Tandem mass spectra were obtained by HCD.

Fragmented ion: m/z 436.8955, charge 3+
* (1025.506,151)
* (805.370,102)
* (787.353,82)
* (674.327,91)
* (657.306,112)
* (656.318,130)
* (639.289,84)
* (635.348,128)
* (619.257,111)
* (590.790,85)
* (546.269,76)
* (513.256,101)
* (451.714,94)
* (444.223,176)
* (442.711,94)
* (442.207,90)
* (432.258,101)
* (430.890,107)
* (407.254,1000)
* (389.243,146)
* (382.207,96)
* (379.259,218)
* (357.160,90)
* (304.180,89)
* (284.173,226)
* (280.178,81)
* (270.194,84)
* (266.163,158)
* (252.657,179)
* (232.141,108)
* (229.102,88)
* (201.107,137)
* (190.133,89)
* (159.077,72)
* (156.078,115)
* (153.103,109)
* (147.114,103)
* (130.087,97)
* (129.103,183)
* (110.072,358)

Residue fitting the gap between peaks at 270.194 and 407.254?
Observed difference: 137.060. Matching residue: histidine (H). Residue mass: 137.059.

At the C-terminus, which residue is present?
Lysine, symbol K.

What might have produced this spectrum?
RLHPMQFDHK
ID confidence: confident

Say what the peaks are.
110.072: imm. H, 129.103: y1-18, 130.087: y1-17, 147.114: y1, 201.107: int(PM-28), 229.102: int(PM), 252.657: b4(2+), 266.163: y2-18, 270.194: b2, 284.173: y2, 357.160: int(PMQ), 379.259: a3, 382.207: b6(2+), 389.243: b3-18, 407.254: b3, 430.890: prec-18(3+), 442.711: y7-18(2+), 451.714: y7(2+), 513.256: b8(2+), 546.269: y4, 619.257: int(PMQFD), 635.348: b5, 656.318: y5-18, 657.306: y5-17, 674.327: y5, 787.353: y6-18, 805.370: y6, 1025.506: b8

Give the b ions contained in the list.
b2, b3, b4, b5, b6 and b8.